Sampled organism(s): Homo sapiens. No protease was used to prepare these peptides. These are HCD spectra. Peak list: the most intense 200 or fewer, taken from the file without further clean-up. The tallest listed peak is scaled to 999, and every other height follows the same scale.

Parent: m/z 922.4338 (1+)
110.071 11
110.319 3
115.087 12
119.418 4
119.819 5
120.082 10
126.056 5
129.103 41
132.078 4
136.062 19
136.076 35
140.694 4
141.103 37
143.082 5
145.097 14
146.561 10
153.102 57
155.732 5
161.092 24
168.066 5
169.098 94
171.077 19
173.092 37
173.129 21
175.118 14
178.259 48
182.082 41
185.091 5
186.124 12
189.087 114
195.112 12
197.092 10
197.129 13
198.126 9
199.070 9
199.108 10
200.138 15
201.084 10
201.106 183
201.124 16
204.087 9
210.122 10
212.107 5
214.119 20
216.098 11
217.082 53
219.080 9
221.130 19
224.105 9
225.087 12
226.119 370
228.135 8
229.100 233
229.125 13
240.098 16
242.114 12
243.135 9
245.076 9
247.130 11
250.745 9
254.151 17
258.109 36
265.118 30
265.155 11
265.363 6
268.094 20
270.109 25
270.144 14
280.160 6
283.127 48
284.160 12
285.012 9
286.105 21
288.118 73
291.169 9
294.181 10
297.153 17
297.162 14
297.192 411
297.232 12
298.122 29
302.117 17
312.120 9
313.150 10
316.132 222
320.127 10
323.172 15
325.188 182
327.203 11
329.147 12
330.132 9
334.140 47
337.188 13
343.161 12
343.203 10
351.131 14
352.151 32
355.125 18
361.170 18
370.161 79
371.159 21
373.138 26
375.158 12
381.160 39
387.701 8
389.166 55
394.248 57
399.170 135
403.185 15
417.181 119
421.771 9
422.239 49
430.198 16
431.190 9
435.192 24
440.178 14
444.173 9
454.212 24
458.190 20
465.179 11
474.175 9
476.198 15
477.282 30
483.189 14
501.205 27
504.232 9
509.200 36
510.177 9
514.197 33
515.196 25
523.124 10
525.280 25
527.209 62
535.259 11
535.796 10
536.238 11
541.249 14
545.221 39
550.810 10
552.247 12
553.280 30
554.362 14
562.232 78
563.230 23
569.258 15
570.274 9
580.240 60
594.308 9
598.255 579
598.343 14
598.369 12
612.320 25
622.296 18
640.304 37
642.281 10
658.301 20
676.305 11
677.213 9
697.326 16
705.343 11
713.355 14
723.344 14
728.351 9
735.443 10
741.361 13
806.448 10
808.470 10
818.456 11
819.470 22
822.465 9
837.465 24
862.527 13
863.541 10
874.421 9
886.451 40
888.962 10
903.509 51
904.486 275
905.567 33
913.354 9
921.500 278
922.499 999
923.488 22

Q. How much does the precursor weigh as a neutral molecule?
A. Result 921.427 Da; calc: (m/z − 1.00728) × 1.

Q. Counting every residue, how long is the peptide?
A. 9 residues long.

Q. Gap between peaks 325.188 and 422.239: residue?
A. They sit 97.051 apart, and that matches proline (P) (residue mass 97.053).

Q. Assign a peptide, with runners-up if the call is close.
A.
1. PAGVPMSTY 0.99

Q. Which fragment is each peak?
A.
| m/z | ion |
|---|---|
| 136.076 | Y immonium |
| 141.103 | a2 |
| 169.098 | b2 |
| 182.082 | y1 |
| 198.126 | a3 |
| 226.119 | b3 |
| 228.135 | internal AGV |
| 254.151 | internal GVP |
| 265.118 | y2-H2O |
| 283.127 | y2 |
| 297.192 | a4 |
| 298.122 | internal PMS-H2O |
| 302.117 | internal MST-H2O |
| 316.132 | internal PMS |
| 320.127 | internal MST |
| 325.188 | b4 |
| 352.151 | y3-H2O |
| 370.161 | y3 |
| 394.248 | a5 |
| 417.181 | internal PMST |
| 422.239 | b5 |
| 483.189 | y4-H2O |
| 501.205 | y4 |
| 553.280 | b6 |
| 580.240 | y5-H2O |
| 598.255 | y5 |
| 622.296 | b7-H2O |
| 697.326 | y6 |
| 723.344 | b8-H2O |
| 741.361 | b8 |

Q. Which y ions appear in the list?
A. y1, y2, y3, y4, y5 and y6.

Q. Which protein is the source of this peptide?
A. Ubiquinol-cytochrome c reductase complex assembly factor 6 (UQCC6, Q69YU5), residues 2 to 10.

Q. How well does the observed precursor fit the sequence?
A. The deviation from the calculated m/z of 922.4339 is -0.1 ppm.